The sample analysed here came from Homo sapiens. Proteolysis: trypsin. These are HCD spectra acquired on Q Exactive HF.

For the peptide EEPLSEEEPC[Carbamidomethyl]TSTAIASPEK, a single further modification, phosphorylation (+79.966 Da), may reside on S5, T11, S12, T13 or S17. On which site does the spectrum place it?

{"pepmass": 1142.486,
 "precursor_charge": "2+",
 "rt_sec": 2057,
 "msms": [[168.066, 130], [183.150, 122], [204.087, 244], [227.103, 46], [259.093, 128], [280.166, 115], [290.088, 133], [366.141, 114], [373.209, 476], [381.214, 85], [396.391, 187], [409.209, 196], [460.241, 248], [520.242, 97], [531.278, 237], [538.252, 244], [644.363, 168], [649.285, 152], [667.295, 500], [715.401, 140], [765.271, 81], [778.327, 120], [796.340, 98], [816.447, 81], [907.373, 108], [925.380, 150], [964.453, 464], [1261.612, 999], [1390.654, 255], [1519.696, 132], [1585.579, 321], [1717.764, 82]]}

When tested against y12 at 1261.612, y13 at 1390.654 and y14 at 1519.696, the placement at S5 holds and the placement at T11 does not. Placement on S5 fits y12 at 1261.612, y13 at 1390.654 and y14 at 1519.696; placement on S12 does not. Looking at y12 at 1261.612, y13 at 1390.654 and y14 at 1519.696, the match is with S5, not with T13. Result: site S5, EEPLS[Phospho]EEEPC[Carbamidomethyl]TSTAIASPEK.

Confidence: 99%
Peak assignments:
227.103  int. EP
259.093  b2
373.209  y3
460.241  y4
531.278  y5
538.252  b5-H3PO4
644.363  y6
667.295  b6-H3PO4
715.401  y7
765.271  b6
796.340  b7-H3PO4
816.447  y8
925.380  b8-H3PO4
964.453  y18-H3PO4++
1261.612  y12
1390.654  y13
1519.696  y14
1717.764  y16-H3PO4